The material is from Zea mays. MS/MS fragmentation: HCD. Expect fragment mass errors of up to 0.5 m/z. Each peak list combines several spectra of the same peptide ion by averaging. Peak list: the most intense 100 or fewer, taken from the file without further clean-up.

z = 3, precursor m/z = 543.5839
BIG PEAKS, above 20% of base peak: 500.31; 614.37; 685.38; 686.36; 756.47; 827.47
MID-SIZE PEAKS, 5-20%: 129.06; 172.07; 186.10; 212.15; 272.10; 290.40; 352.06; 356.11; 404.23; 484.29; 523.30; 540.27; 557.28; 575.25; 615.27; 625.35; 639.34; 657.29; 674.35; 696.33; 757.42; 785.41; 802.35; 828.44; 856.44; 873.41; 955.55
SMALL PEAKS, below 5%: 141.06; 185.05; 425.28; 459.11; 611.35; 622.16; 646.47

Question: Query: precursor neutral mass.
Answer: Neutral mass: 1627.730 Da; formula: (m/z − 1.00728) × 3.

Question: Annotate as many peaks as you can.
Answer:
500.31 y(4)+
614.37 y(5)+ +N
685.38 y(6)+ +A
756.47 y(7)+ +A
827.47 y(8)+ +A
955.55 y(9)+ +Q
172.07 b(2)+ +GN
575.25 b(6)+
674.35 b(7)+ +V
802.35 b(8)+ +Q
873.41 b(9)+ +A
272.10 y(2)-NH3+
356.11 b(4)-NH3+
557.28 b(6)-H2O+
657.29 b(7)-NH3+
785.41 b(8)-NH3+
856.44 b(9)-NH3+
615.27 y(5)+ isotope
686.36 y(6)+ isotope
757.42 y(7)+ isotope
828.44 y(8)+ isotope

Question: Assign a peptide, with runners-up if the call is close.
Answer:
1) GNNSSDVQAAANPNNR: 99%

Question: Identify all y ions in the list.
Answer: y4, y5, y6, y7, y8 and y9.

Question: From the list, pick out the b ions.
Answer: b2, b6, b7, b8 and b9.

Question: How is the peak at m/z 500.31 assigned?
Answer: What appears at m/z 500.31 is y(4)+, namely the last 4 residues (PNNR), charge 1+.